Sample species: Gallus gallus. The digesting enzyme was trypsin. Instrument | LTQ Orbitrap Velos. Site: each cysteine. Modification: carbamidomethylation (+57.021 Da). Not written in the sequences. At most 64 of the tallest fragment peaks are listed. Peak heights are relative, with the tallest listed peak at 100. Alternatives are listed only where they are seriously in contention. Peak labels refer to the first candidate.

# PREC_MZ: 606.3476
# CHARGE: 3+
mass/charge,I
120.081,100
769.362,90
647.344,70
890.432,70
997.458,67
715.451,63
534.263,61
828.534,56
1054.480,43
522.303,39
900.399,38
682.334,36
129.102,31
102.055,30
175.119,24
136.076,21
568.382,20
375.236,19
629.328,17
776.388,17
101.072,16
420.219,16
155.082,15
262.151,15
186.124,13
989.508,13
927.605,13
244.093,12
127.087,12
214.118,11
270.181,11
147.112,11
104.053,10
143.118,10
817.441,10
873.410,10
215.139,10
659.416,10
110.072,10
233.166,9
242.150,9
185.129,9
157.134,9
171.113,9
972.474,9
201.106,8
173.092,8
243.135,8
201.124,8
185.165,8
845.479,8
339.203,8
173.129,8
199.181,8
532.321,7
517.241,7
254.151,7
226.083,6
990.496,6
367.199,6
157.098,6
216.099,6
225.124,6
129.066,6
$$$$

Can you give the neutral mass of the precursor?
1816.021 Da, calculated as (m/z − 1.00728) × 3.

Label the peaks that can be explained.
175.119 (y1); 420.219 (y4); 534.263 (y5); 647.344 (y6); 776.388 (y7); 890.432 (y8); 989.508 (y9); 568.382 (b6); 715.451 (b7); 828.534 (b8); 927.605 (b9); 517.241 (y5-NH3); 873.410 (y8-NH3); 972.474 (y9-NH3); 254.151 (b3-NH3); 127.087 (b3-H2O(2+)); 157.134 (int AI-CO); 185.129 (int AI); 186.124 (int VN-CO); 214.118 (int VN); 215.139 (int EL-CO); 216.099 (int NE-CO); 225.124 (int EL-H2O); 226.083 (int NE-H2O); 243.135 (int EL); 244.093 (int NE); 102.055 (imm E); 120.081 (imm F)

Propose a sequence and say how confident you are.
KAAILAFLVNELNSSAR
Conf.: secure, 99%
Not ruled out: -

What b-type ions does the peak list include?
b6, b7, b8 and b9.

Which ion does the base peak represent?
m/z 120.081, ion imm F, the immonium ion of phenylalanine.

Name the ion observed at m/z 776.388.
Ion: y7. m/z: 776.388. Corresponds to the last 7 residues (ELNSSAR), charge 1+.